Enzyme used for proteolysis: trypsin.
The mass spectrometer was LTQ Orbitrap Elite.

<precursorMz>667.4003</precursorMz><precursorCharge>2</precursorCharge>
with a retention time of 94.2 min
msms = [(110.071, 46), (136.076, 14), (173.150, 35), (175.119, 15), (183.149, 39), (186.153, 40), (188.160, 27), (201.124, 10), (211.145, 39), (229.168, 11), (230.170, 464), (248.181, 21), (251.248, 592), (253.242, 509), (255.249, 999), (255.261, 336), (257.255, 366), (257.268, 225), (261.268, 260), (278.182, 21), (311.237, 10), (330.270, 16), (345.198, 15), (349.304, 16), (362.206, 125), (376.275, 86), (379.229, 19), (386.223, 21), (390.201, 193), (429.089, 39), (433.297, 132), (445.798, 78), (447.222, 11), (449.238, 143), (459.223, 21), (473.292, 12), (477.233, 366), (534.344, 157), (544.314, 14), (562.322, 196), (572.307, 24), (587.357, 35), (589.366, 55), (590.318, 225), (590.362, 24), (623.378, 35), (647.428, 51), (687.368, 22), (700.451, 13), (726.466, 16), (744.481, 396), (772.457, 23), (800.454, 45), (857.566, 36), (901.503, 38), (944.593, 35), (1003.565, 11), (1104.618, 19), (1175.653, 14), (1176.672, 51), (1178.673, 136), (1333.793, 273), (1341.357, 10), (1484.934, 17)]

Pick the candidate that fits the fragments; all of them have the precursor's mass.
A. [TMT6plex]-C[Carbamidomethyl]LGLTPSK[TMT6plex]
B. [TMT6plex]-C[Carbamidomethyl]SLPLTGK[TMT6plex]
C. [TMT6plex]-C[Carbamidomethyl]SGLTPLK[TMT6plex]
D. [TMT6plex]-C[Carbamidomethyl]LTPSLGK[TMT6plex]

Answer: B
Matching the b and y ions to the spectrum gives 3 for A, 13 for B, 5 for C and 5 for D.

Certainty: 99%
Annotation:
y1 376.275
y2 433.297
y3 534.344
y4 647.428
y5 744.481
y6 857.566
y7 944.593
b1 390.201
b2 477.233
b3 590.318
b4 687.368
b5 800.454
b6 901.503
y5-H2O 726.466
b2-H2O 459.223
b3-H2O 572.307
a1 362.206
a2 449.238
a3 562.322
a5 772.457
parent 1333.793
whole tag 230.170